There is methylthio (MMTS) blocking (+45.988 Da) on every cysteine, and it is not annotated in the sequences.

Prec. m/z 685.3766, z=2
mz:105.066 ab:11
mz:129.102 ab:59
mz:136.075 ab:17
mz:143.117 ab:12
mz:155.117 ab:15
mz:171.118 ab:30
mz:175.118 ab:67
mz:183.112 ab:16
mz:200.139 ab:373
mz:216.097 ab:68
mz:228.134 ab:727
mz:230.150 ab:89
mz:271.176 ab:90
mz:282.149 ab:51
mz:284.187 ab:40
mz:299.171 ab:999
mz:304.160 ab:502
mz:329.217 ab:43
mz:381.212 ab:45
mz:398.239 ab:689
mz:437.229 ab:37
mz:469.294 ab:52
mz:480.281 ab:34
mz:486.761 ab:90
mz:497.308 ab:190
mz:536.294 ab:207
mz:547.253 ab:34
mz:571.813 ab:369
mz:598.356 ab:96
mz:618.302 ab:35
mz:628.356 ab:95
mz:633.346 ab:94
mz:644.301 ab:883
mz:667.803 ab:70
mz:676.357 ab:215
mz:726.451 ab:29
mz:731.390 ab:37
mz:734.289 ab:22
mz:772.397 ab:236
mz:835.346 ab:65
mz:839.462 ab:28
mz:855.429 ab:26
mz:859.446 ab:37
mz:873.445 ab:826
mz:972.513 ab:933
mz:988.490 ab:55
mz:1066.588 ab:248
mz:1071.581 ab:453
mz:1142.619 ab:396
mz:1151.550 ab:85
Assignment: NLAVVTKPGADQ[+0.9840]R, confident, 99%
Molecular formula: C58H100N18O20
Mass error: +1.8 ppm
Cleavages seen: 10 of 12
Neutral mass: 1368.739 Da
Ions assigned: 175.118: y1 | 200.139: a2 | 228.134: b2 | 230.150: internal TK | 271.176: a3 | 282.149: b3-17 | 299.171: b3 | 304.160: y2 | 329.217: internal VTK | 381.212: b4-17 | 398.239: b4 | 437.229: y8^2 | 480.281: b5-17 | 486.761: y9^2 | 497.308: b5 | 536.294: y10^2 | 547.253: y5 | 571.813: y11^2 | 598.356: b6 | 628.356: y12^2 | 644.301: y6 | 726.451: b7 | 772.397: y7 | 855.429: y8-18 | 873.445: y8 | 972.513: y9 | 1066.588: b11 | 1071.581: y10 | 1142.619: y11

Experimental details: Digested with trypsin. Instrument used: LTQ Orbitrap Elite.